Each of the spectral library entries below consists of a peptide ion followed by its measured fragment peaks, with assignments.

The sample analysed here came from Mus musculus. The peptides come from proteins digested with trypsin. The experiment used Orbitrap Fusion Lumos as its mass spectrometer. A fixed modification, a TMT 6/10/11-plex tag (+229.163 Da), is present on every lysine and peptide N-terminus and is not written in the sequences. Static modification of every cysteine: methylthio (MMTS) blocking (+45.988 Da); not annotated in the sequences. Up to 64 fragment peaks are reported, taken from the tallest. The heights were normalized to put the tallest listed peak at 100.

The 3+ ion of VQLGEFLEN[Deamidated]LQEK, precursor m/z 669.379
101.07 2 Imm-Q
102.05 4 Imm-E
120.08 34 Imm-F
187.07 3 internal-GE
201.12 7 internal-N[Deamidated]L-CO
215.14 2 internal-LE-CO
227.07 4 internal-EN[Deamidated]-H2O
229.12 2 internal-N[Deamidated]L
230.17 13 cleaved tag
233.16 7 internal-FL-CO
241.08 3
242.15 3 internal-QL
243.13 6 internal-LE
245.08 4 internal-EN[Deamidated]
258.11 2 internal-QE
261.16 4 internal-FL
301.24 2 a1+
308.19 9 y3-H2O++
308.68 2 y3-NH3++
314.21 3
317.19 2 y3++
329.24 7 b1+
340.15 2 internal-LEN[Deamidated]-H2O
356.11 2
358.16 11 internal-LEN[Deamidated]
376.28 49 y1+
378.73 6
390.20 2 internal-EFL
452.26 5
457.30 17 b2+
487.31 7 y2-H2O+
504.32 2
505.23 4 internal-FLEN[Deamidated]
505.32 64 y2+
508.80 2
542.39 2 a3+
570.38 16 b3+
598.34 2
615.37 5 y3-H2O+
616.35 21 y3-NH3+
627.40 14 b4+
632.37 2
633.38 54 y3+
711.42 3
728.45 10 y4-H2O+
729.44 2
746.46 14 y4+
755.44 3
756.45 100 b5+
844.46 5 y5-NH3+
861.49 21 y5+
875.52 10 a6+
885.50 3 b6-H2O+
902.51 2
903.51 88 b6+
972.52 4 y6-H2O+
973.51 3 y6-NH3+
988.60 2 a7+
990.53 14 y6+
1016.60 18 b7+
1103.61 2 y7+
1145.64 8 b8+
1242.65 2 b9-H2O+
1260.67 31 b9+
Confidence in the match: confident, 99%